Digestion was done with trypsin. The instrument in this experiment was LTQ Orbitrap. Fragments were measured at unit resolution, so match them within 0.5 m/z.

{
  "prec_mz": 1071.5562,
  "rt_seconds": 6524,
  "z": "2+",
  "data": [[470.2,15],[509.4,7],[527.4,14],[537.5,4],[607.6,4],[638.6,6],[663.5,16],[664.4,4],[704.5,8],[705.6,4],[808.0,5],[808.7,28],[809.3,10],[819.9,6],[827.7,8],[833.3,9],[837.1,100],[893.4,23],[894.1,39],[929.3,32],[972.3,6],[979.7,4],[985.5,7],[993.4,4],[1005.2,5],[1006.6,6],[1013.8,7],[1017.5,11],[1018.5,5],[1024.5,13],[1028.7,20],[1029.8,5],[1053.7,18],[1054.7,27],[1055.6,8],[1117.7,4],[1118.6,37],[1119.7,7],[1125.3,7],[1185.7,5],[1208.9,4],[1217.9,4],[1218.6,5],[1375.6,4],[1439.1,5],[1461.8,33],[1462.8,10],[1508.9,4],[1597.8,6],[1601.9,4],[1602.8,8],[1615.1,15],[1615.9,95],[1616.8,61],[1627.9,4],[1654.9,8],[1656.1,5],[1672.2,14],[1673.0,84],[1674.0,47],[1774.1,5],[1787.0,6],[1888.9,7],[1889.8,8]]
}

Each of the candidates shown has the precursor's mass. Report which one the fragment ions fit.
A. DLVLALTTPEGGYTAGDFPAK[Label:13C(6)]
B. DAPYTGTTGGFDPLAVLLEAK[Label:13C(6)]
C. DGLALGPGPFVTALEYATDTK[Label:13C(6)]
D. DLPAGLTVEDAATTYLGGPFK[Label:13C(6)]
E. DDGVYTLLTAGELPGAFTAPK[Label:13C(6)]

Best fit: C
Series b and y, matched ions: 4 for A, 2 for B, 22 for C, 2 for D and 1 for E.

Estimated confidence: 0.99
Identified fragments:
| m/z | ion |
|---|---|
| 837.1 | y16 2+ |
| 1615.9 | y15 |
| 1673.0 | y16 |
| 1616.8 | y15 13C |
| 1674.0 | y16 13C |
| 1118.6 | y10 |
| 1461.8 | y13 |
| 929.3 | y18 2+ |
| 808.7 | y15 2+ |
| 893.4 | y17 2+ |
| 663.5 | b8-H2O |
| 470.2 | y4 or b5 |
| 527.4 | b6 |
| 1024.5 | b11 |
| 1017.5 | y9 |
| 1462.8 | y13 13C |
| 833.3 | y7 |
| 704.5 | y6 |
| 1889.8 | b19 13C |
| 509.4 | b6-H2O |
| 1888.9 | b19 |
| 1119.7 | y10 13C |
| 985.5 | y19 2+ |
| 1006.6 | b11-H2O |
| 1597.8 | y15-H2O |
| 1018.5 | y9 13C |
| 1774.1 | b18 |
| 1601.9 | b16 |
| 664.4 | b8-H2O 13C |
| 705.6 | y6 13C |